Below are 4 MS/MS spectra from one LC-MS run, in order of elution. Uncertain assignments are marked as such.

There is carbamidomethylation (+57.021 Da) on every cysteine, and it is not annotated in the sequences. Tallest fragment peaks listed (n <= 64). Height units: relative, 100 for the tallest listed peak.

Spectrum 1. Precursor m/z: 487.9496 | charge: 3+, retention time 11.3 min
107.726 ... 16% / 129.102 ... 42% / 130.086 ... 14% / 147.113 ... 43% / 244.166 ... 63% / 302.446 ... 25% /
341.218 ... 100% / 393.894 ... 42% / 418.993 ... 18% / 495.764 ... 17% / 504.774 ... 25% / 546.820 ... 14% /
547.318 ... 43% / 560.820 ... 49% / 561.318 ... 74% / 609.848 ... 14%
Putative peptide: RRHQQ[Deamidated]TVTIPPK 40%; or RRHQ[Deamidated]QTVTIPPK 30%
Peaks accounted for under the best match: 341.218: y3, 561.318: b9(2+), 244.166: y2, 147.113: y1, 129.102: y1-18, 504.774: b8(2+), 495.764: b8-18(2+), 609.848: b10(2+), 130.086: y1-17

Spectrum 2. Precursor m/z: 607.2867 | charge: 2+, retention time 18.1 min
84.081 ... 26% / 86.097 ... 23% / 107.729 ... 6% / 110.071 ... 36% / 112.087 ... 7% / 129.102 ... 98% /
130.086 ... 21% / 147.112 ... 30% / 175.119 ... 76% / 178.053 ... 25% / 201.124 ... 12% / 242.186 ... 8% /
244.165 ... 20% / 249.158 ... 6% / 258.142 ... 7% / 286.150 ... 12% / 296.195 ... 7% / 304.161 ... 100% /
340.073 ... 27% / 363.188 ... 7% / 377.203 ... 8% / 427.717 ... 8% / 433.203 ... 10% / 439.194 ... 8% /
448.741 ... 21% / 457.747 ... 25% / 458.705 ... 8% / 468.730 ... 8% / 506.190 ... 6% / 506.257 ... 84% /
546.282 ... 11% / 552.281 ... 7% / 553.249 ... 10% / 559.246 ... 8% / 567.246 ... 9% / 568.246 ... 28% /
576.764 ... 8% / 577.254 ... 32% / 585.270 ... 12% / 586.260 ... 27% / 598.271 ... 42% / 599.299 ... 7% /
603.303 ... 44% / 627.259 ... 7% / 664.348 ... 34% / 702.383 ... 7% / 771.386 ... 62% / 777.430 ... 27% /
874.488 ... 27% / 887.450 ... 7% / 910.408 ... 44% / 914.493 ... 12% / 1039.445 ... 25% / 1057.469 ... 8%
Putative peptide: SDDKVTLEER, carrying a sodium ion in place of a proton (+21.982 Da) at an undetermined site 90%
From protein: Complement C3 (C3, P01024)
Taxon: Homo sapiens
Peaks accounted for: 304.161: y2, 175.119: y1, 910.408: b8, 598.271: precursor-18(2+), 340.073: b3, 874.488: y7, 84.081: imm K-17, 1039.445: b9, 86.097: imm L/I, 286.150: y2-18, 546.282: y4, 433.203: y3, 567.246: b5, 112.087: imm R-17

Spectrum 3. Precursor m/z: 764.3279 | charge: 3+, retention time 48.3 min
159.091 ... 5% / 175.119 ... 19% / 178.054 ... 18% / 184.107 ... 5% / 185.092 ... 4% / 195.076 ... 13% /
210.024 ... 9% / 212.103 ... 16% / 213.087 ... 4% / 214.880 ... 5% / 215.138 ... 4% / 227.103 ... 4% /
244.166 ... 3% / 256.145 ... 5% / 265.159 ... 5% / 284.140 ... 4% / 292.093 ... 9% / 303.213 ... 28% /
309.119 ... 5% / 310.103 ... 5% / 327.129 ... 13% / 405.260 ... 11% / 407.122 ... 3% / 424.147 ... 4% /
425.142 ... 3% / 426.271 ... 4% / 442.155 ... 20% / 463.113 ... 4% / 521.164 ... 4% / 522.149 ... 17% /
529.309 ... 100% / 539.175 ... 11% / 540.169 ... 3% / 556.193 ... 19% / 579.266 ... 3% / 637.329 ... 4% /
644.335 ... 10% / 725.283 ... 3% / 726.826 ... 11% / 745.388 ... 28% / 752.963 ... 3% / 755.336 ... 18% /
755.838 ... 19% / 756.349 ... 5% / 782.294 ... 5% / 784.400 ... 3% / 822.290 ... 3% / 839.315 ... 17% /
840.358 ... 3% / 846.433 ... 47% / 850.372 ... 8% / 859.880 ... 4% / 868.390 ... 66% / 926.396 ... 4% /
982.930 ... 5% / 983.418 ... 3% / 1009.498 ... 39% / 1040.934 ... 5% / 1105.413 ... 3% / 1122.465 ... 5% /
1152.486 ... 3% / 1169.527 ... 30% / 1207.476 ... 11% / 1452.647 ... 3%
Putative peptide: NPDNDPQ[Deamidated]GPWCYTTDPEKR 95%
PTMs: deamidation on Q7
Molecular formula: C97H139N27O36S
Precursor error: +1.0 ppm
From protein: Plasminogen (PLG, P00747)
Taxon: Homo sapiens
Peaks accounted for: 529.309: y4, 868.390: y14(2+), 846.433: y7, 1009.498: y8, 1169.527: y9, 745.388: y6, 303.213: y2, 442.155: PDND internal, 556.193: b5, 755.838: y12(2+)+i, 175.119: y1, 755.336: y12(2+), 839.315: b8, 212.103: b2, 327.129: b3, 195.076: b2-17, 726.826: y11(2+), 539.175: b5-17, 644.335: y5, 782.294: b7, 184.107: a2, 159.091: imm W, 310.103: b3-17, 982.930: y16(2+), 265.159: y4(2+), 309.119: b3-18, 256.145: PW-28 internal, 185.092: PD-28 internal, 213.087: PD internal, 859.880: y14-17(2+), 284.140: PW internal, 424.147: b4-17, 227.103: PQ[Deamidated] internal, 1152.486: y9-17, 1105.413: b10-17, 1452.647: y11, 822.290: b8-17

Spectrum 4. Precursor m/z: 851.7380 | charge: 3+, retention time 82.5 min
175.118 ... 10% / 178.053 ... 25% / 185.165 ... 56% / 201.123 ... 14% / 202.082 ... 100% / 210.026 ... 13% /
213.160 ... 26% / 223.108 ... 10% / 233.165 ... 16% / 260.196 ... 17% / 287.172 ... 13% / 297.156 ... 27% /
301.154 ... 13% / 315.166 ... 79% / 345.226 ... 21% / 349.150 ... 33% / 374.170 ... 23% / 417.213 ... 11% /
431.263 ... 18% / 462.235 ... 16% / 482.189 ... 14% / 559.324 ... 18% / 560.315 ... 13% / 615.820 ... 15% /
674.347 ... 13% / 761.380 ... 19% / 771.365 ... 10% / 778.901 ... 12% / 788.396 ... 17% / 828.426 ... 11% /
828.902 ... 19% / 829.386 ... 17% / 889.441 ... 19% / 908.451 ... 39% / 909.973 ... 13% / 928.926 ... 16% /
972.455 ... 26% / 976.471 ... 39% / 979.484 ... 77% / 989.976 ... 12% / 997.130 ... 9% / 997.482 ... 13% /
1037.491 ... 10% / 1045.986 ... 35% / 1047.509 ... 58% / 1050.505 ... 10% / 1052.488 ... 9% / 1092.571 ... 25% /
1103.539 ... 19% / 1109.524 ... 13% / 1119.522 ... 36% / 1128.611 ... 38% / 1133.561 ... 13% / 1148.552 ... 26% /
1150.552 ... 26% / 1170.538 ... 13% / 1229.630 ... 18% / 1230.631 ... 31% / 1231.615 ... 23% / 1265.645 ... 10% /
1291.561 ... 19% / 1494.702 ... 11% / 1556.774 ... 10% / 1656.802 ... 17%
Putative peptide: not identified

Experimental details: The biological source of the sample is Homo sapiens. Plasma proteomics of biologic-naive axial spondyloarthritis patients before and during treatment with the TNF inhibitor adalimumab, sampled at baseline, day 3-5, week 2 and week 14. Patients were classified as responders or non-responders by ASAS20 at week 14 to find markers of treatment effect and response. Recorded for this sample: material: depleted plasma; treatment: adalimumab; clinical group: axial spondyloarthritis, responder. Proteins were digested with trypsin. Mass spectrometer used: Q Exactive HF.